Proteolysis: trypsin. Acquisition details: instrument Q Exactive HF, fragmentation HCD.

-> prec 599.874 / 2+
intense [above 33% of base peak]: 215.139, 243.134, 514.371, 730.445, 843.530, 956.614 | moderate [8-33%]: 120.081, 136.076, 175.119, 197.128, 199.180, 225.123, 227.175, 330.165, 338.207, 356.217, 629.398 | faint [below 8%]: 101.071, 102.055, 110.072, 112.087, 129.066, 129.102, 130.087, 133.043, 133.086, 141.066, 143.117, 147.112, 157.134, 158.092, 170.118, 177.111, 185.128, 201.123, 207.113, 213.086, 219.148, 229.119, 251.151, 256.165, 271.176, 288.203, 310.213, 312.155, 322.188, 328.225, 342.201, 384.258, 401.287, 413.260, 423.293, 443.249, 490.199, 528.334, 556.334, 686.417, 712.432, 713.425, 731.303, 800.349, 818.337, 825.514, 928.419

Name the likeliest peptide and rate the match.
ELLITDLLLR
ID confidence: very strong

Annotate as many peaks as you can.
{"102.055": "a1", "112.087": "immonium R-NH3", "158.092": "y1-NH3", "175.119": "y1", "199.180": "internal LL-CO", "201.123": "internal DL-CO", "215.139": "a2", "225.123": "b2-H2O", "227.175": "internal LL", "229.119": "internal DL", "243.134": "b2", "271.176": "y2-NH3", "288.203": "y2", "312.155": "internal ITD-H2O", "328.225": "a3", "330.165": "internal ITD", "338.207": "b3-H2O", "342.201": "internal DLL", "356.217": "b3", "384.258": "y3-NH3", "401.287": "y3", "413.260": "y7-H2O 2+", "443.249": "internal LITD", "514.371": "y4", "629.398": "y5", "712.432": "y6-H2O", "713.425": "y6-NH3", "730.445": "y6", "825.514": "y7-H2O", "843.530": "y7", "956.614": "y8"}